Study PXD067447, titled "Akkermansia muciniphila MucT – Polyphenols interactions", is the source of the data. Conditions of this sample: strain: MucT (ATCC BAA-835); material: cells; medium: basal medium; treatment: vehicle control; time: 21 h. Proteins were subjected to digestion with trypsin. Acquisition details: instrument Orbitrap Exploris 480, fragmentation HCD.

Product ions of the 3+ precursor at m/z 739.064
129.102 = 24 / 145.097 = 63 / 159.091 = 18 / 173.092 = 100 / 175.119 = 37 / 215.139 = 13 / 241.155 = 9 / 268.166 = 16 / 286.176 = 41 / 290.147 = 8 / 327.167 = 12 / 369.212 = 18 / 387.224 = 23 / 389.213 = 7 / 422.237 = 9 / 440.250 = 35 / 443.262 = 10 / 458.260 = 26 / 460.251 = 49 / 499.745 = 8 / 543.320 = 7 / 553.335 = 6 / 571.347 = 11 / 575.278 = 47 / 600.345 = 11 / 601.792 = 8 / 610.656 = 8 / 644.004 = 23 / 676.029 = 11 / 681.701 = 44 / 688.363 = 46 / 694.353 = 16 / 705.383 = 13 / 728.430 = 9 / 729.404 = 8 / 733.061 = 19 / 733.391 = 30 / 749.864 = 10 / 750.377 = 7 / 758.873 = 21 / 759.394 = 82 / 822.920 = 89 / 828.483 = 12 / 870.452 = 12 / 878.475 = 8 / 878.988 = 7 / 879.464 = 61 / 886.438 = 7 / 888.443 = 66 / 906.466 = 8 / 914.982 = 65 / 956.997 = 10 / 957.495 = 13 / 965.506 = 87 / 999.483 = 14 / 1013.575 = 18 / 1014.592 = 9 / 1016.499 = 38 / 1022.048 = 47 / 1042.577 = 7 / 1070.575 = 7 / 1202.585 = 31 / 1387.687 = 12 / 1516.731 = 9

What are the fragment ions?
- a2, 145.10
- Imm-W, 159.09
- b2, 173.09
- y1, 175.12
- LT internal, 215.14
- b3-18, 268.17
- b3, 286.18
- y2, 290.15
- b4-18, 369.21
- b4, 387.22
- y3, 389.21
- b5-18, 440.25
- KEGK internal, 443.26
- b5, 458.26
- y4, 460.25
- y9-18^2+, 499.75
- b6-18, 553.34
- b6, 571.35
- y5, 575.28
- b11^2+, 600.35
- y10^2+, 601.79
- y17^3+, 644.00
- y18^3+, 681.70
- y6, 688.36
- y12^2+, 694.35
- y19^3+, 705.38
- prec-18^3+, 733.06
- prec-17^3+, 733.39
- y13-18^2+, 749.86
- y13^2+, 758.87
- y7, 759.39
- y14^2+, 822.92
- b8, 828.48
- y15-18^2+, 870.45
- b16^2+, 878.48
- y15^2+, 879.46
- y8, 888.44
- y16-17^2+, 906.47
- y16^2+, 914.98
- y17-17^2+, 957.00
- y17-17^2+ isotope, 957.50
- y17^2+, 965.51
- y9-17, 999.48
- y9, 1016.50
- y18^2+, 1022.05
- y10, 1202.59
- y12, 1387.69
- y13, 1516.73

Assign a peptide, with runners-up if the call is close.
TALTAIKEGKWQEALDAVDR - firm, 99%